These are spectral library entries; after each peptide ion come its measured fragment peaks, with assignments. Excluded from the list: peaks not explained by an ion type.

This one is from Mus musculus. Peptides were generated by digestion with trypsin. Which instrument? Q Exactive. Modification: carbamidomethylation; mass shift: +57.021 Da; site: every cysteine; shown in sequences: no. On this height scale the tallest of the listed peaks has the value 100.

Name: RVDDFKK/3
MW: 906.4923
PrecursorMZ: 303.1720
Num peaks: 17
101.108 4 K immonium
112.087 17 R-NH3 immonium
120.081 100 F immonium
129.103 61 y1-H2O
130.087 17 y1-NH3
147.113 17 y1
211.642 11 y3 2+
228.182 16 a2
256.177 13 b2
257.197 4 y2-H2O
258.182 6 y2-NH3
275.208 13 y2
354.177 8 b3-NH3
371.204 24 b3
422.276 4 y3
469.205 4 b4-NH3
486.231 24 b4
Estimated confidence: confident, 99%